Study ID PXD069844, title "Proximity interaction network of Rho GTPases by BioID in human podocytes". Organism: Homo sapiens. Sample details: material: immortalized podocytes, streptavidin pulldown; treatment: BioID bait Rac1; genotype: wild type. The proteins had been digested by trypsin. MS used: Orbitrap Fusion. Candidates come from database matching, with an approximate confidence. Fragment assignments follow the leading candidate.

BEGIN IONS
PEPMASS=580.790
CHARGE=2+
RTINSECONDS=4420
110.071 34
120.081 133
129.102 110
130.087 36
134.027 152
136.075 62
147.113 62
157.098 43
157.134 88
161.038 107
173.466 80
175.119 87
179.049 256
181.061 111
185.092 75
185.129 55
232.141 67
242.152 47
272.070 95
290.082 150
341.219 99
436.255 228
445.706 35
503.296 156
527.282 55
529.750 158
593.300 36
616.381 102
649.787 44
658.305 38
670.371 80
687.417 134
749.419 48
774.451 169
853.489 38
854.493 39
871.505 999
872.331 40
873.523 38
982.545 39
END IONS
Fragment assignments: [(175.119, "y1 +R"), (503.296, "y4 +TLN"), (616.381, "y5 +I"), (687.417, "y6 +A"), (774.451, "y7 +S"), (871.505, "y8 +P"), (436.255, "y8²⁺"), (290.082, "b2 +C(cm)Q"), (853.489, "y8-H2O"), (982.545, "y9-NH3"), (272.070, "b2-H2O"), (134.027, "a1"), (157.098, "PS-CO internal"), (157.134, "AI-CO internal"), (185.092, "PS internal"), (185.129, "AI internal"), (854.493, "y8-H2O isotope")]
Best match: C(cm)QPSAITLNR (99%)
Calculated mass: 1159.5656 Da
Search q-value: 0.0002
Source protein: Nuclear protein localization protein 4 homolog (NPLOC4, Q8TAT6)
Taxon: Homo sapiens
Neutral mass: 1159.565 Da
Order not shown by the fragments: C1-Q2, T7-N9